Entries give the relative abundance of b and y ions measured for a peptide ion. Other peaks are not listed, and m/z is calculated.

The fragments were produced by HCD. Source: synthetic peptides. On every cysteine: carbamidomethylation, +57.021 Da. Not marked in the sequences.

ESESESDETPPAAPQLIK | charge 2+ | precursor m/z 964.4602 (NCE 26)
147.1128 3 y1
217.0819 3 b2
260.1969 2 y2
346.1245 3 b3
373.2809 2 y3
433.1565 4 b4
467.7896 2 y9++
562.1991 5 b5
598.3923 26 y5
649.2311 5 b6
669.4294 8 y6
740.4665 1 y7
764.2581 5 b7
837.5193 8 y8
893.3007 6 b8
934.5720 100 y9
994.3483 17 b9
1035.6198 19 y10
1164.6624 5 y11
1259.4910 2 b12
1279.6892 6 y12
1330.5281 5 b13
1366.7213 9 y13
1495.7639 2 y14

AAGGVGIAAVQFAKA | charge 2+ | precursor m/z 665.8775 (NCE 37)
143.0815 43 b2
200.1030 19 b3
218.1499 45 y2
257.1244 100 b4
289.1870 26 y3
356.1928 14 b5
413.2143 17 b6
436.2554 45 y4
526.2984 11 b7
564.3140 32 y5
597.3355 4 b8
630.3589 3 y14++
663.3824 18 y6
668.3726 3 b9
734.4196 24 y7
805.4567 53 y8
918.5407 9 y9
975.5622 45 y10
1074.6306 4 y11
1188.6736 5 y13

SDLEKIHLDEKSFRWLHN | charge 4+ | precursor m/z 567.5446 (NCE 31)
133.0608 72 y1
203.0663 66 b2
270.1197 23 y2
316.1503 14 b3
383.2037 3 y3
406.2122 3 y9+++
412.2191 18 b7++
436.7299 1 y6++
444.5546 2 y10+++
445.1929 7 b4
468.7611 5 b8++
480.2459 3 y7++
482.2492 15 y11+++
526.2745 9 b9++
527.9355 23 y12+++
544.2934 15 y8++
565.6302 13 y13+++
566.9651 2 b14+++
569.2831 3 y4
573.2878 4 b5
590.7958 3 b10++
608.3286 48 y14+++
608.8147 26 y9++
628.9916 2 b15+++
651.3428 82 y15+++
666.3282 37 y10++
666.6863 13 b16+++
686.3719 7 b6
689.0374 100 y16+++
698.3594 2 b12++
712.3726 16 b17+++
722.8702 30 y11++
725.3842 9 y5
727.3798 30 y17+++
791.3997 27 y12++
823.4308 9 b7
847.9417 14 y13++
872.4526 3 y6
911.9892 6 y14++
959.4846 4 y7
976.5105 4 y15++
999.5258 3 b16++
1051.5419 2 b9
1331.6492 1 y10

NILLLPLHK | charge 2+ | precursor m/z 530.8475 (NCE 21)
147.1128 4 y1
228.1343 53 b2
284.1717 2 y2
341.2183 32 b3
417.2840 17 y7++
454.3024 17 b4
473.8260 4 y8++
494.3085 27 y4
567.3865 9 b5
607.3926 29 y5
720.4767 47 y6
833.5607 100 y7
914.5822 5 b8

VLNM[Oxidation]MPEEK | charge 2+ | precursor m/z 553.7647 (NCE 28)
147.1128 6 y1
213.1598 33 b2
276.1554 12 y2
327.2027 9 b3
390.6670 3 y6++
405.1980 2 y3
447.6884 26 y7++
474.2381 6 b4
502.2508 58 y4
504.2304 24 y8++
605.2786 3 b5
633.2913 27 y5
780.3267 20 y6
831.3739 6 b7
894.3696 100 y7
1007.4536 16 y8

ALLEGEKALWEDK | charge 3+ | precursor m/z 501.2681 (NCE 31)
147.1128 14 y1
185.1284 35 b2
262.1397 26 y2
298.2125 4 b3
391.1823 7 y3
445.2425 6 y7++
509.7638 1 y8++
538.2745 39 y9++
577.2617 16 y4
602.7958 43 y10++
659.3379 100 y11++
690.3457 10 y5
715.8799 9 y12++
741.4141 4 b7
761.3828 15 y6
812.4512 3 b8
889.4778 8 y7
1018.5204 2 y8
1075.5419 12 y9
1204.5845 3 y10

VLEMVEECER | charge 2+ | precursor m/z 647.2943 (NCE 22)
175.1190 7 y1
213.1598 90 b2
304.1616 5 y2
342.2024 61 b3
411.1765 6 y6++
464.1922 18 y3
473.2428 34 b4
476.6968 4 y7++
541.2181 35 y8++
572.3112 29 b5
593.2348 35 y4
597.7601 21 y9++
701.3538 9 b6
722.2774 100 y5
821.3458 62 y6
830.3964 4 b7
952.3863 59 y7
1081.4288 93 y8
1119.4697 2 b9
1194.5129 6 y9

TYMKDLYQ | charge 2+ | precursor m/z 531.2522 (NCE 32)
147.0764 100 y1
265.1183 38 b2
310.1397 31 y2
538.2507 14 y4
639.2807 15 b5
666.3457 26 y5
752.3647 30 b6
797.3862 77 y6
915.4280 6 b7

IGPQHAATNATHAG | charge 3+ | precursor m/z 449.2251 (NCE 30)
147.0764 6 y2
171.1128 26 b2
267.1452 6 b5++
284.1353 44 y3
302.6637 4 b6++
385.1830 16 y4
388.7061 3 b8++
456.2201 14 y5
475.7256 28 y10++
533.2831 7 b5
539.7549 3 y11++
570.2631 22 y6
588.2812 31 y12++
604.3202 3 b6
616.7920 100 y13++
671.3107 20 y7
742.3478 27 y8
813.3849 26 y9
950.4438 28 y10

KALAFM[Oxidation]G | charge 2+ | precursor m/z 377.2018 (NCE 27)
200.1394 2 b2
223.0747 15 y2
266.1681 1 b5++
313.2234 6 b3
339.6858 8 b6++
370.1431 5 y3
384.2605 16 b4
441.1802 2 y4
531.3289 100 b5
678.3643 1 b6

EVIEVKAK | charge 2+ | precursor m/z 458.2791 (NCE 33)
147.1128 8 y1
218.1499 25 y2
229.1183 38 b2
342.2024 11 b3
344.2236 15 y6++
346.2449 39 y3
445.3133 62 y4
574.3559 100 y5
687.4399 86 y6

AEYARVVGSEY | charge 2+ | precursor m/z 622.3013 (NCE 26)
182.0812 68 y1
201.0870 39 b2
311.1237 14 y2
364.1503 10 b3
395.2163 3 b7++
398.1558 4 y3
423.7271 2 b8++
455.1772 16 y4
467.2431 4 b9++
522.2615 7 y9++
531.7643 10 b10++
554.2457 8 y5
591.2885 11 b5
690.3569 22 b6
789.4254 100 b7
809.4152 11 y7
846.4468 28 b8
880.4523 21 y8
933.4789 44 b9
1043.5156 62 y9
1062.5215 96 b10